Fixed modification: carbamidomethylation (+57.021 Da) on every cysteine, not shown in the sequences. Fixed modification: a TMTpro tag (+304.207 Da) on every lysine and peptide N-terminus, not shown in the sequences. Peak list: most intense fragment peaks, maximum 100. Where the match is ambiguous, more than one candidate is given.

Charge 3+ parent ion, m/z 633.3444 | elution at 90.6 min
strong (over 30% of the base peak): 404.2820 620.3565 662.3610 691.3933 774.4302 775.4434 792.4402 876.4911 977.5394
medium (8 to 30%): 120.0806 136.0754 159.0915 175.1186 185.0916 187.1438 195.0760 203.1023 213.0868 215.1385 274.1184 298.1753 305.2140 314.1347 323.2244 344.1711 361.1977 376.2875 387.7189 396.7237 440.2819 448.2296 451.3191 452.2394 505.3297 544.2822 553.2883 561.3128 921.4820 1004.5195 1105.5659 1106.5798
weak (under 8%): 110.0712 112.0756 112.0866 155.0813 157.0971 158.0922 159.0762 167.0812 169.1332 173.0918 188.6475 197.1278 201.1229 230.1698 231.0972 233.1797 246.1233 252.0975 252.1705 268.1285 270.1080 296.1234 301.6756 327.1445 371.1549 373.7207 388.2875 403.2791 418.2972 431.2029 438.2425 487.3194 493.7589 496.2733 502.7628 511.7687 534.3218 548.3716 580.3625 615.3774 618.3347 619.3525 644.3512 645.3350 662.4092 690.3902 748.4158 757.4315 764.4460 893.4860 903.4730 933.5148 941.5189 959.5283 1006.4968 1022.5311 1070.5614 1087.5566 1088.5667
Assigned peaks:
* 175.12 = y1 +R
* 361.20 = y2 +W
* 448.23 = y3 +S
* 561.31 = y4 +I
* 662.36 = y5 +T
* 775.44 = y6 +I
* 876.49 = y7 +T
* 977.54 = y8 +T
* 1106.58 = y9 +E
* 404.28 = b1 +V
* 505.33 = b2 +T
* 620.36 = b3 +D
* 691.39 = b4 +A
* 792.44 = b5 +T
* 921.48 = b6 +E
* 1022.53 = b7 +T
* 158.09 = y1-NH3
* 344.17 = y2-NH3
* 431.20 = y3-NH3
* 544.28 = y4-NH3
* 644.35 = y5-H2O
* 645.34 = y5-NH3
* 757.43 = y6-H2O
* 959.53 = y8-H2O
* 1088.57 = y9-H2O
* 487.32 = b2-H2O
* 774.43 = b5-H2O
* 903.47 = b6-H2O
* 1004.52 = b7-H2O
* 1105.57 = b8-H2O
* 376.29 = a1
* 764.45 = a5
* 893.49 = a6
* 155.08 = AT-H2O internal
* 173.09 = AT internal
* 185.09 = TT-H2O internal
* 187.14 = TI-CO internal
* 197.13 = TI-H2O internal
* 201.12 = IS internal
* 203.10 = TT internal
* 213.09 = TE-H2O internal
* 215.14 = TI internal
* 231.10 = TE internal
* 246.12 = SW-CO internal
* 274.12 = SW internal
* 112.09 = R-NH3 immonium
* 159.09 = W immonium
* 305.21 = whole tag
Suggested sequence: VTDATETTITISWR
Reliability: secure
Other possibilities: -
Formula: C77[13C]7H137N19[15N]2O28
Calculated monoisotopic mass: 1897.0117 Da
Error: -0.2 ppm
Matched intensity: 73%
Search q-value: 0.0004
Taxon: Homo sapiens
Observed mass: 1897.011 Da

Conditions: The sample is from Homo sapiens. The digest was prepared with trypsin. These are HCD spectra acquired on Orbitrap Exploris 480.